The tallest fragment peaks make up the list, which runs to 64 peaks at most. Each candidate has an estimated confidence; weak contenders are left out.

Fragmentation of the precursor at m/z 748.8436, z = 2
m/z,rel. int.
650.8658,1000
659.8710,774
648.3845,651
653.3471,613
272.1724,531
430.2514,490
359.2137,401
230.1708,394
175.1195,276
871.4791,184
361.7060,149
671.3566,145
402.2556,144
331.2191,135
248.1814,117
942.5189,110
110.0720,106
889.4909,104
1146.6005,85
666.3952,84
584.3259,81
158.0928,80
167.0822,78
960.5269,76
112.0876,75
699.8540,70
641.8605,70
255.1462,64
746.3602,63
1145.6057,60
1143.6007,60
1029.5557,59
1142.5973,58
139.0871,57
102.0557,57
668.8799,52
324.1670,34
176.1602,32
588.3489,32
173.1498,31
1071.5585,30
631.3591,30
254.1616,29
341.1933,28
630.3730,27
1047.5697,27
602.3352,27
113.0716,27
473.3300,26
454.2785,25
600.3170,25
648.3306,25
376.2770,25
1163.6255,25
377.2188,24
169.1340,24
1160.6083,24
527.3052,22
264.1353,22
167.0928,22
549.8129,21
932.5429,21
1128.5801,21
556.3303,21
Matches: {"[TMT6plex]-EAPGS[Phospho]PPLS[Phospho]PR": 0.99}
Mods: a TMT 6/10/11-plex tag on the N-terminus, phosphorylation on S5 and phosphorylation on S9
Monoisotopic mass: 1495.6676 Da
Intensity explained: 51%
Bonds covered: 7 of 10
Species: Mus musculus
Precursor neutral mass: 1495.673 Da
Ions assigned:
ion	m/z
y6-H3PO4	648.3845
b5-H3PO4	653.3471
y2	272.1724
b2	430.2514
b1	359.2137
whole tag	230.1708
y1	175.1195
a2	402.2556
a1	331.2191
b4	584.3259
y1-NH3	158.0928
R-NH3 immonium	112.0876
prec-H3PO4(2+)	699.8540
y2-NH3	255.1462
y6	746.3602
E immonium	102.0557
y2-H2O	254.1616
y3-H3PO4	341.1933
y4-H3PO4	454.2785
b3	527.3052
a4	556.3303

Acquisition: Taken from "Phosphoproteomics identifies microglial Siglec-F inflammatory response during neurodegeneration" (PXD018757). Organism of origin: Mus musculus. Conditions of this sample: method: TMT labelled, phosphopeptide enrichment, LC-MS/MS. Enzyme used for proteolysis: trypsin. Fragmentation = HCD.